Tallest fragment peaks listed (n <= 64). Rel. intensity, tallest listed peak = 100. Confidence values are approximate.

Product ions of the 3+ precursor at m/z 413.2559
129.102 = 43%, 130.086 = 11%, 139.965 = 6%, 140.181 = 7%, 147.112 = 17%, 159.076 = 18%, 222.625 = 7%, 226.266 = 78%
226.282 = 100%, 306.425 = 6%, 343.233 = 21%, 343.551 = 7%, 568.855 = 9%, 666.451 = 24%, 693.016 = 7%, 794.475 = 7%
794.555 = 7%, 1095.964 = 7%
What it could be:
1) TGADVKPLLPVK (99%)
PTMs: none | Chemical formula: C57H100N14O16 | Precursor error: +1.4 ppm | Share of listed intensity explained: 39% | Cleavages seen: 6 of 11 | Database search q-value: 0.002 | Measured neutral mass: 1236.746 Da | Order taken from the database: A3-V5, P7-L9, P10-V11
Fragment assignments: 129.10 = y1-H2O, 130.09 = y1-NH3, 147.11 = y1, 159.08 = b2, 343.23 = y3, 568.86 = y11^2+, 666.45 = y6, 794.56 = y7

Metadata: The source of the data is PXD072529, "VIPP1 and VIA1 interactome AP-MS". The study's record names Synechocystis sp. PCC 6803 and Chlamydomonas reinhardtii. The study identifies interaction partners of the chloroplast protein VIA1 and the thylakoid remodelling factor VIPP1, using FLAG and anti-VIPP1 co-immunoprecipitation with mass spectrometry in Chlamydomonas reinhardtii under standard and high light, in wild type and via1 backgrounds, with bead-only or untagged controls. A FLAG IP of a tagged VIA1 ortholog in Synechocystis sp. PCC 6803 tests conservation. Experimental condition: extract: co-immunoprecipitation eluate, in-gel trypsin digest. Protease for the digest: trypsin. Peptides were fragmented with HCD.